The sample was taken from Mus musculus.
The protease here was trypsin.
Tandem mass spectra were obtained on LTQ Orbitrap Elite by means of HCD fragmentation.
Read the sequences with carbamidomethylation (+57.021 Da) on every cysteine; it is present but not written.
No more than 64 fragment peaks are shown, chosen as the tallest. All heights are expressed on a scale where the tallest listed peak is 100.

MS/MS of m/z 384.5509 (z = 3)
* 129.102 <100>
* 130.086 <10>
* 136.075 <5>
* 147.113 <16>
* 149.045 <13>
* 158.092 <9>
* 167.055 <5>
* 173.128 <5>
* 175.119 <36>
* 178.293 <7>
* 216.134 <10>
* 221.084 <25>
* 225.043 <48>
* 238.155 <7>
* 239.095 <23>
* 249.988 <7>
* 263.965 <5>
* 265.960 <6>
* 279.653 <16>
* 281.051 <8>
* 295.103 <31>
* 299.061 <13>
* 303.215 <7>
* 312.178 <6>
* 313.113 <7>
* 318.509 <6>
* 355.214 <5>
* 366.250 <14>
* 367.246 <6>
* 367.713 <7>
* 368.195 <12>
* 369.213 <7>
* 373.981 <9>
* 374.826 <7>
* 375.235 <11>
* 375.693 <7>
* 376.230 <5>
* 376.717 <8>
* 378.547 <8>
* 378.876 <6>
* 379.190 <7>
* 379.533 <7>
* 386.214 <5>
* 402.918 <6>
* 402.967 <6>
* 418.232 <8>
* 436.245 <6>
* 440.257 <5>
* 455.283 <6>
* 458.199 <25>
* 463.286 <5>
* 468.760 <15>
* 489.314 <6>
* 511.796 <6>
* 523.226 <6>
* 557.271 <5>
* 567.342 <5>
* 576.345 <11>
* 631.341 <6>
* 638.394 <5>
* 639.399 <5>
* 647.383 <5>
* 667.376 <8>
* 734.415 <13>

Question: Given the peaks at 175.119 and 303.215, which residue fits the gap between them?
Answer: Observed 128.096, residue mass 128.095, matched to lysine (K).

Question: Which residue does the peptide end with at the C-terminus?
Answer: R = arginine.

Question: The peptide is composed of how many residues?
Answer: Residues: 11.

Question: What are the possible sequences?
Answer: SKTTSASSVKR
Confidence in the match: 0.99

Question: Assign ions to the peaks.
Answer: 175.119 = y1 | 468.760 = y9^2 | 734.415 = y7 | 576.345 = y5 | 216.134 = b2 | 158.092 = y1-17 | 378.547 = precursor-18^3 | 418.232 = b4 | 303.215 = y2 | 367.713 = y7^2 | 378.876 = precursor-17^3 | 489.314 = y4 | 647.383 = y6

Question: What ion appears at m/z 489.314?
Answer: The signal at m/z 489.314 corresponds to y4, namely the last 4 residues (SVKR), charge 1+.

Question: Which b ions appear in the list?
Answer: b2 and b4.

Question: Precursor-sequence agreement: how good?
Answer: With a calculated m/z of 384.5508, the error comes to +0.2 ppm.